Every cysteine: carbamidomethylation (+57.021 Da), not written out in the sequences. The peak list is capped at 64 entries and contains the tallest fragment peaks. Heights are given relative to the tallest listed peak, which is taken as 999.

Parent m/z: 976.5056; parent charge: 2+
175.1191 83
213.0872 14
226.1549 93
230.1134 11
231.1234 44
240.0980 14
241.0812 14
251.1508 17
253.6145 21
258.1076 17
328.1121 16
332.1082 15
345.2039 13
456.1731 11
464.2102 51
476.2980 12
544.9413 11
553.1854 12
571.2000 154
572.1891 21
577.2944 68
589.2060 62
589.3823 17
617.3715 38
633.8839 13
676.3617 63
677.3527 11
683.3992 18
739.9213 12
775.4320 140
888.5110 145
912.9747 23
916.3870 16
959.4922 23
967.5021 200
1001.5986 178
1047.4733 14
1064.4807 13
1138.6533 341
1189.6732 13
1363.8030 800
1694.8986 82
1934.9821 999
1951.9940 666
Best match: QESEDPKHLIVVLSSDR [0.99]
Mods: none | Theoretical neutral mass: 1951.0011 Da | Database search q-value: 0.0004 | Protein match: ATP synthase subunit gamma (NEMVEDRAFT_v1g239595, A7RNI6) | Organism: Nematostella vectensis | Observed mass: 1950.997 Da
Fragment assignments: 175.12 -> y1 | 213.09 -> internal DP | 226.15 -> internal PK | 230.11 -> a2 | 240.10 -> b2-H2O | 241.08 -> b2-NH3 | 251.15 -> internal HL | 258.11 -> b2 | 328.11 -> b3-NH3 | 332.11 -> internal SED | 456.17 -> b4-H2O | 464.21 -> y4 | 476.30 -> internal PKHL | 571.20 -> b5-H2O | 572.19 -> b5-NH3 | 577.29 -> y5 | 589.21 -> b5 | 589.38 -> internal PKHLI | 633.88 -> y11++ | 676.36 -> y6 | 739.92 -> y13++ | 775.43 -> y7 | 888.51 -> y8 | 967.50 -> p-H2O++ | 1001.60 -> y9 | 1047.47 -> b9-NH3 | 1138.65 -> y10 | 1363.80 -> y12 | 1694.90 -> y15 | 1951.99 -> p

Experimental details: This one is from Nematostella vectensis. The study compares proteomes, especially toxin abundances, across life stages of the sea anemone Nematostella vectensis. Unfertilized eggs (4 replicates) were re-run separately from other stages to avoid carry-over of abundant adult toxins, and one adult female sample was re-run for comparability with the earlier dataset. Enzyme: trypsin. Instrument of acquisition: Q Exactive. These are deconvoluted peaks, so an ion of higher charge, the precursor included, can appear at its 1+ m/z.